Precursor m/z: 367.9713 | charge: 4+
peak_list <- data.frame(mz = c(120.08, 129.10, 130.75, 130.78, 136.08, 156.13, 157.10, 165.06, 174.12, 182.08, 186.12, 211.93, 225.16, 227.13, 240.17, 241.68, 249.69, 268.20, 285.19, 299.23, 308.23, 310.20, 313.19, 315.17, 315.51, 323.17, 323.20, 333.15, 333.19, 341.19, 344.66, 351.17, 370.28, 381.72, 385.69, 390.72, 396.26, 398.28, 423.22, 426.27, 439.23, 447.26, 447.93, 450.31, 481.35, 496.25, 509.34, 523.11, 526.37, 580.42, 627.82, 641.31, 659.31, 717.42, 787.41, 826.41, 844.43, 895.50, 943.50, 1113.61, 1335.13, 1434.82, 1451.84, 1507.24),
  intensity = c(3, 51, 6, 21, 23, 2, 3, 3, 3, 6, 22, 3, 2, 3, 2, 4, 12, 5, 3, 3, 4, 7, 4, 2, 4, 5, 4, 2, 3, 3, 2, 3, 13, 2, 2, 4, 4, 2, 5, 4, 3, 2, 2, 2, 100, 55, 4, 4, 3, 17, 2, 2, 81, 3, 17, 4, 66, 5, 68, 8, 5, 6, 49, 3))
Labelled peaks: 182.08 is y1 +Y, 439.23 is y3 +TR, 496.25 is y4 +G, 659.31 is y5 +Y, 787.41 is y6 +K, 844.43 is y7 +G, 943.50 is y8 +V, 315.17 is y8^3+, 1113.61 is y10 +GI, 129.10 is b2^2+ +KK, 526.37 is b5 +VGI, 641.31 is y5-H2O, 385.69 is y6-NH3^2+, 240.17 is b2-NH3, 396.26 is b4-NH3, 509.34 is b5-NH3, 157.10 is VG internal, 186.12 is GK internal, 285.19 is KVG internal, 398.28 is KVGI internal, 136.08 is imm Y
Candidate peptides:
1) KKVGIVGKYGTRY | 99%
Theoretical neutral mass: 1467.8562 Da; Error: -0.1 ppm; Share of listed intensity explained: 55%; Bonds covered: 9 of 12; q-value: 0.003; From protein: Large ribosomal subunit protein eL43 (RPL37A, P61513); Protein positions: 6-18

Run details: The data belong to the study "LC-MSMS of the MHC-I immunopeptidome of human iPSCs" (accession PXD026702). Species: Homo sapiens. Recorded for this sample: strain: Fibro-iPSC; material: cells; treatment: interferon gamma; dose: 40 ng/mL; time: 72 hours; extract: MHC class I immunoprecipitation (W6/32). Prep note: protease digestion skipped. Instrument of acquisition: Q Exactive HF.